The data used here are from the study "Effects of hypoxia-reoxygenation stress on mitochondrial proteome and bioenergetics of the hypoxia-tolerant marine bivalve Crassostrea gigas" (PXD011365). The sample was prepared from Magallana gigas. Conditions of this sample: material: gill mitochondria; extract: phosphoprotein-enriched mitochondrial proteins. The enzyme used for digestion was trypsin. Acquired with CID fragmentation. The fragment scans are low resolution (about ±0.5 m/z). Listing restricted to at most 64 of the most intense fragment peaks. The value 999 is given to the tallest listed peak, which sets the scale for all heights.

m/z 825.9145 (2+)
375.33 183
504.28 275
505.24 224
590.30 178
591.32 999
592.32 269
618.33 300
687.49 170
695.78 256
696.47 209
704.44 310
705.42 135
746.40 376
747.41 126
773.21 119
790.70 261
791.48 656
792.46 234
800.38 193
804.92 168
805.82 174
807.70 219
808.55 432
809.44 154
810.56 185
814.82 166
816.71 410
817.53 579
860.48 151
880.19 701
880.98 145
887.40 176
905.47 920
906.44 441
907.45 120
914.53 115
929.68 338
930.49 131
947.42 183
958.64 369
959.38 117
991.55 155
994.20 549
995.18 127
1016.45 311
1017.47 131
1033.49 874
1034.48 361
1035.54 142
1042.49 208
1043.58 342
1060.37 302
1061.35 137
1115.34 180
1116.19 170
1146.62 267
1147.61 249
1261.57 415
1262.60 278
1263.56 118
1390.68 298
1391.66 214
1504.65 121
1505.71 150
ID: FLEDLQNSISEVEK
Confidence in the match: 99%
PTMs: none; Formula: C72H115N17O27; Theoretical neutral mass: 1649.8148 Da; Precursor mass error: -0.2 ppm; Explained intensity: 55%; Cleavages seen: 11 of 13; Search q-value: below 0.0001; Residues the ladder does not order: F1-L2, V12-E13
Labelled peaks:
y3 +VEK 375.33
y4 +E 504.28
y5 +S 591.32
y6 +I 704.44
y7 +S 791.48
y8 +N 905.47
y9 +Q 1033.49
y10 +L 1146.62
y11 +D 1261.57
y12 +E 1390.68
y12++ 695.78
b4 505.24
b5 +L 618.33
b6 +Q 746.40
b7 +N 860.48
b8 +S 947.42
b10 +IS 1147.61
b13 +EVE 1504.65
b9-H2O 1042.49
a5 590.30
precursor-H2O++ 816.71
y5 isotope 592.32
y6 isotope 705.42
b6 isotope 747.41
y7 isotope 792.46
y8 isotope 906.44
y9 isotope 1034.48
y11 isotope 1262.60
y12 isotope 1391.66